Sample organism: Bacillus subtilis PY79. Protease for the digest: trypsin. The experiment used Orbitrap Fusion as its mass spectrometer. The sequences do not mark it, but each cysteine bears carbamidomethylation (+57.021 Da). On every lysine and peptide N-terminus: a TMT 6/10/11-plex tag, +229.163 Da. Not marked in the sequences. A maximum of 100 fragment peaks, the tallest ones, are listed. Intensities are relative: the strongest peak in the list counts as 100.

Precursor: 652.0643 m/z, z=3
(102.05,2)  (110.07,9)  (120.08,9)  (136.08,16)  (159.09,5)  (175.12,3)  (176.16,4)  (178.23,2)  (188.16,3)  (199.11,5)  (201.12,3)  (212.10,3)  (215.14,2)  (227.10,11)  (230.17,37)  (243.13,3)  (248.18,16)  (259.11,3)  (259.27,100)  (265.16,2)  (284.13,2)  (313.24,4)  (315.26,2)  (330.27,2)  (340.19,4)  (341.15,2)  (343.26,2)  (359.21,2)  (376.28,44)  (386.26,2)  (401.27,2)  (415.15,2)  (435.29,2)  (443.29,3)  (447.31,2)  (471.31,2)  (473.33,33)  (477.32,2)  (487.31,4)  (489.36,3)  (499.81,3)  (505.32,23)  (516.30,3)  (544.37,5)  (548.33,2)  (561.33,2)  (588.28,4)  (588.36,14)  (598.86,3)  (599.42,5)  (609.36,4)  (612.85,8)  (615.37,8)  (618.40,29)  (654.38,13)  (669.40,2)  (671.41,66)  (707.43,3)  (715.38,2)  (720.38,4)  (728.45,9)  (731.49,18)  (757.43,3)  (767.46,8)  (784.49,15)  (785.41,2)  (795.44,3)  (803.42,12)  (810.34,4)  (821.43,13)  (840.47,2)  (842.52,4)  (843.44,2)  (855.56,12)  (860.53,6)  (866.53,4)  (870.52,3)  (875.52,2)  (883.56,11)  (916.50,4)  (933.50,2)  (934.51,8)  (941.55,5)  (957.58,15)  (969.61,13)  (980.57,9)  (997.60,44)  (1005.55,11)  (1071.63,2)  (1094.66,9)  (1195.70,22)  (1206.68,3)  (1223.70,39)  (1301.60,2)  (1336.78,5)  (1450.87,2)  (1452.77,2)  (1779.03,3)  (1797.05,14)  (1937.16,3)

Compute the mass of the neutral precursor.
1953.171 Da [(m/z − 1.00728) × 3].

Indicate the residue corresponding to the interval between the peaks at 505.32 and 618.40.
Gap 113.08: leucine or isoleucine (L/I), residue mass 113.08.

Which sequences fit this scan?
GRIDLVNPEILEK (99%)

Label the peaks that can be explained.
  102.05 imm(E)
  199.11 internal PE-CO
  212.10 internal NP
  215.14 internal EI-CO
  227.10 internal PE
  230.17 intact tag
  243.13 internal EI
  340.19 internal PEI
  341.15 internal NPE
  376.28 y1
  443.29 b2
  487.31 y2-H2O
  505.32 y2
  618.40 y3
  654.38 b4-NH3
  671.41 b4
  731.49 y4
  767.46 b5-NH3
  784.49 b5
  842.52 y5-H2O
  855.56 a6
  860.53 y5
  866.53 b6-NH3
  883.56 b6
  957.58 y6
  969.61 a7
  980.57 b7-NH3
  997.60 b7
  1071.63 y7
  1094.66 b8
  1195.70 a9
  1206.68 b9-NH3
  1223.70 b9
  1336.78 b10
Another precursor seems to contribute: LM[Oxidation]TETLALEYAPK, charge 3, m/z 652.04; its peaks: y2 473.33, y3 544.37, y4 707.43, b4 720.38, b5 821.43, b6 934.51, b7 1005.55